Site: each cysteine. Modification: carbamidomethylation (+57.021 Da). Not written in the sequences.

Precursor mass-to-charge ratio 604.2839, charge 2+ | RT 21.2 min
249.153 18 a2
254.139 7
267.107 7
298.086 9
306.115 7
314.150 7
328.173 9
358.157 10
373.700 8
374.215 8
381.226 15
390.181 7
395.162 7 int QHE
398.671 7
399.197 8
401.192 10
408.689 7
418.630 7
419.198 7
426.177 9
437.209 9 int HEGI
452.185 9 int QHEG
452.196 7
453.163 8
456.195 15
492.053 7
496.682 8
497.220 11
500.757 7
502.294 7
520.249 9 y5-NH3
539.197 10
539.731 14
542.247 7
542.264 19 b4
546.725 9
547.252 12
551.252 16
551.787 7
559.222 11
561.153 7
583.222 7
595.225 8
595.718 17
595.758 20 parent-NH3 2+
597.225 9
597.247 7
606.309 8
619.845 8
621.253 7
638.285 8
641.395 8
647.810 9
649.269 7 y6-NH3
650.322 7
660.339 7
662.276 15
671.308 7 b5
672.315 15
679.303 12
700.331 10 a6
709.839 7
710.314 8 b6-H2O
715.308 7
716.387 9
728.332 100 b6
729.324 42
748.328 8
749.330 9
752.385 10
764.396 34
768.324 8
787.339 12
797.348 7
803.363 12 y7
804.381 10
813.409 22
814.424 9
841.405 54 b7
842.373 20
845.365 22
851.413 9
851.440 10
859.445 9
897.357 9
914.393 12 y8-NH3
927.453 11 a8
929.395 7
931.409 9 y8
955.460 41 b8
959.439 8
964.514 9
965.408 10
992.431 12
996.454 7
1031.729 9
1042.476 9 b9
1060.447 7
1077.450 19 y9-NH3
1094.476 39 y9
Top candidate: IYQHEGINSF [0.99]
PTMs: none
Chemical formula: C55H78N14O17
Calculated monoisotopic mass: 1206.5669 Da
Matched intensity: 35%
Backbone bonds with an ion: 9 of 9
Peptide ends: one end was not made by the enzyme
Stretches of unproven order: none

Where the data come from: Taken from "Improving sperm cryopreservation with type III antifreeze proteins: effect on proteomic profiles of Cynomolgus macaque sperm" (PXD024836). Recorded for this sample: organism: Macaca fascicularis; material: sperm. Proteins were subjected to digestion with trypsin. Acquisition was done on timsTOF Pro.